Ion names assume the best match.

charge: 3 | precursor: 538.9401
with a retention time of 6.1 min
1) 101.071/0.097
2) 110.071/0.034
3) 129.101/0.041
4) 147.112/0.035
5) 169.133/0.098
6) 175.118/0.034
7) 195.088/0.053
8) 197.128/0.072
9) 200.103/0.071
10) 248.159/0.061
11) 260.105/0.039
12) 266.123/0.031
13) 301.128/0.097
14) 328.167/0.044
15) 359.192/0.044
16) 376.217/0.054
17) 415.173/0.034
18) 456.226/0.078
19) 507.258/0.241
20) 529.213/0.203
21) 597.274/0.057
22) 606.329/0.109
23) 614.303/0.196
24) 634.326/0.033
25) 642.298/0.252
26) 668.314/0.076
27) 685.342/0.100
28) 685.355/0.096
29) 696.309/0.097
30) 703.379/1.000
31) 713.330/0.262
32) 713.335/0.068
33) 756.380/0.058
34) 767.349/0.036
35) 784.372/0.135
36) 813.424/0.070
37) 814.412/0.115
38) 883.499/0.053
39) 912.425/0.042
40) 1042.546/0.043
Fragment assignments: y1 (147.112); y2 (248.159); y3 (376.217); y4 (507.258); y5 (606.329); y6 (703.379); b2 (301.128); b3 (415.173); b4 (529.213); b5 (642.298); b6 (713.335); b7 (784.372); b8 (912.425); y1-H2O (129.101); y3-NH3 (359.192); y7-H2O (813.424); y7-NH3 (814.412); b6-NH3 (696.309); b7-NH3 (767.349); a5 (614.303); a6 (685.342); a7 (756.380); int(PV-CO) (169.133); int(PV) (197.128); int(AQ) (200.103); int(MQ) (260.105); int(PVM) (328.167); int(QPVM) (456.226); immonium Q (101.071); immonium H (110.071)
Top candidate: YHNNLAAQPVMQTK
ID confidence: 0.99
Formula: C70H111N21O21S
Calculated monoisotopic mass: 1613.7984 Da
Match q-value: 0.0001
Precursor neutral mass: 1613.798 Da

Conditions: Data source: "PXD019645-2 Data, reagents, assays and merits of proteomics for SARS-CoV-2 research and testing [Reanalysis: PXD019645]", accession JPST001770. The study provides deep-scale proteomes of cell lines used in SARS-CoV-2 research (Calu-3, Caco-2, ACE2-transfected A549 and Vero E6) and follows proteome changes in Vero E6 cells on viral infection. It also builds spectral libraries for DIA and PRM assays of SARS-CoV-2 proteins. The protein sample was treated with trypsin for digestion. The experiment used Orbitrap Fusion Lumos as its mass spectrometer.